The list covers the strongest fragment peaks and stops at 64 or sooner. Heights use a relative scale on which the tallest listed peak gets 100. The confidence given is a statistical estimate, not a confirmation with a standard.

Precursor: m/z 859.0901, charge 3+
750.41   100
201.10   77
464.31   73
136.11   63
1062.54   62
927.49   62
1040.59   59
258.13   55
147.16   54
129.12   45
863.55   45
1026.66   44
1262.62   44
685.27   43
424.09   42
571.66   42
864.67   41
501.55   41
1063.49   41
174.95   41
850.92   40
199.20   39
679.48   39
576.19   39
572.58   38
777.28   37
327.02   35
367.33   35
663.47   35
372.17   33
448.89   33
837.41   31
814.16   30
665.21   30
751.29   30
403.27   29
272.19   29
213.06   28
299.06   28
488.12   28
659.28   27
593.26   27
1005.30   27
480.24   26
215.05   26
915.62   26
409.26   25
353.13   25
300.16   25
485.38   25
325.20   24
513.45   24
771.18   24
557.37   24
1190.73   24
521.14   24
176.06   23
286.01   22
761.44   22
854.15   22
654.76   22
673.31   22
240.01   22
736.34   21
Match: EQIAATAGISAGDQSIGDLIAEAMDK (prob. 0.90)
Modifications: none; Chemical formula: C107H179N29O42S; Theoretical neutral mass: 2574.2483 Da; Mass error: +0.1 ppm; Bond coverage: 8 of 25; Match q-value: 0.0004; Protein match: Chaperonin GroEL 2 (groEL2, A0QQU5); Protein positions: 141-166; Precursor neutral mass: 2574.248 Da; Stretches of unproven order: E1-Q2, I3-A7, G8-Q14, S15-I16, G17-L19, I20-A21, A23-D25
Fragment matches: y4 = 464.31, y10 = 1062.54, b2 = 258.13, y1 = 147.16, y1-H2O = 129.12, y12 = 1262.62, b7 = 685.27, y10 isotope = 1063.49, y7 = 777.28, y5 = 593.26, b3-H2O = 353.13

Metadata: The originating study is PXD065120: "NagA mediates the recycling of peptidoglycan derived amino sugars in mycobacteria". The biological source of the sample is Mycolicibacterium smegmatis. The sample: material: whole cells; medium: Middlebrook 7H9; time: mid-exponential phase (OD600 0.8); genotype: wild type. The protease here was trypsin. Measurements were performed with Orbitrap Fusion as the instrument. The fragment scans are low resolution (about ±0.5 m/z).